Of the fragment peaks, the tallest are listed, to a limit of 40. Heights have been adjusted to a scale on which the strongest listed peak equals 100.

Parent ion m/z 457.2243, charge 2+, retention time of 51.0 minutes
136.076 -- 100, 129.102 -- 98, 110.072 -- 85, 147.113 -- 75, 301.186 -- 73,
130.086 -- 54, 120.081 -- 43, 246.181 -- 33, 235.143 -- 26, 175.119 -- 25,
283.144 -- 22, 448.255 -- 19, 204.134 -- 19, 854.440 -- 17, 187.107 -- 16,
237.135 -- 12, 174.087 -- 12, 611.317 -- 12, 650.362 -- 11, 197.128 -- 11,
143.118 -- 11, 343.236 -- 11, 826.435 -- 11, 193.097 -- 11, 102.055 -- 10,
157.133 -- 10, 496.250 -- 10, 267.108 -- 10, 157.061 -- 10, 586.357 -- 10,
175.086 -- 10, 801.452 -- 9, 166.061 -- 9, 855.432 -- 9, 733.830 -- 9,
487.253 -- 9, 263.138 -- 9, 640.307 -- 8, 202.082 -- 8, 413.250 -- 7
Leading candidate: NSTYFPGK
Confidence: 99%
Other candidates: none close
Modifications: none
Formula: C42H60N10O13
Calculated mass: 912.4341 Da
Intensity explained: 55%
Bonds covered: 6 of 7
Protein match: Band 3 anion transport protein (Slc4a1, P04919)
Measured neutral mass: 912.434 Da
Residues whose order the peaks leave open: N1-S2
Assignments: {"immonium F": 120.081, "y1-H2O": 129.102, "y1-NH3": 130.086, "immonium Y": 136.076, "y1": 147.113, "a2": 174.087, "y2-NH3": 187.107, "b2": 202.082, "y2": 204.134, "y3": 301.186, "y4": 448.255, "y5": 611.317}

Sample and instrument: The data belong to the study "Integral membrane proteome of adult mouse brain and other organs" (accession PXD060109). The material is from Mus musculus. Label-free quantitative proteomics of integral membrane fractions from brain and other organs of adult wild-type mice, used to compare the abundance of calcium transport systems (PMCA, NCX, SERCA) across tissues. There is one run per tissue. Sample details: genotype: wild type; material: lung; extract: integral membrane fraction (carbonate-extracted); time: adult. Proteolysis: trypsin.